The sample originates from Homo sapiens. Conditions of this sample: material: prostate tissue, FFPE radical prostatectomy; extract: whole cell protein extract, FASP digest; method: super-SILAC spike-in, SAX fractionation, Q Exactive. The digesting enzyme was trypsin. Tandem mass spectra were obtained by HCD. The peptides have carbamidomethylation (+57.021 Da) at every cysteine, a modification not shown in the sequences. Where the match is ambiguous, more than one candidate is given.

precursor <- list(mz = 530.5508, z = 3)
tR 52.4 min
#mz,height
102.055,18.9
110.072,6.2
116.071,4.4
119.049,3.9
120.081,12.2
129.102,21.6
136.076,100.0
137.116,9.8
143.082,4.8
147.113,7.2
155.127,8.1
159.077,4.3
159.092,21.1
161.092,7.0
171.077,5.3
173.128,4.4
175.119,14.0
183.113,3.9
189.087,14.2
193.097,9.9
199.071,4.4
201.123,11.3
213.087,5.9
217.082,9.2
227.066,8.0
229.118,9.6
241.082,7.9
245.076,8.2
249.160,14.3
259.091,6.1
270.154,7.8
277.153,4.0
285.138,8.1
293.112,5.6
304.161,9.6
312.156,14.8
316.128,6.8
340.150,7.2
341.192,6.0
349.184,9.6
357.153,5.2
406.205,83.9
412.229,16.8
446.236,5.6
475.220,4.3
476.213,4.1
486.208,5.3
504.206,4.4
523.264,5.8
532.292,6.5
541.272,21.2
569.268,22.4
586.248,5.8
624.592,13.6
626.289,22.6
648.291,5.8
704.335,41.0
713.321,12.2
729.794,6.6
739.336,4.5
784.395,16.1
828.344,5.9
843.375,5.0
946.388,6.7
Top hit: STWEEEDSGYGSSR
Certainty: high, 99%
Formula: C65H92N18O29
Error: +1.8 ppm
Explained intensity: 52%
Protein match: Pre-mRNA-splicing factor ATP-dependent RNA helicase PRP16 (DHX38, Q92620)
Organism: Homo sapiens
Neutral mass: 1588.631 Da
Order not fixed by the main ion series: S1-T2, W3-E4
What each peak is: 102.055 [immonium E], 136.076 [immonium Y], 159.092 [immonium W], 161.092 [a2], 171.077 [b2-H2O], 175.119 [y1], 189.087 [b2], 217.082 [internal ED-CO], 227.066 [internal ED-H2O], 241.082 [internal EE-H2O], 245.076 [internal ED], 259.091 [internal EE], 285.138 [y5++], 316.128 [internal WE], 349.184 [y3], 357.153 [b3-H2O], 406.205 [y4], 476.213 [a4], 504.206 [b4], 569.268 [y5], 626.289 [y6], 713.321 [y7], 828.344 [y8]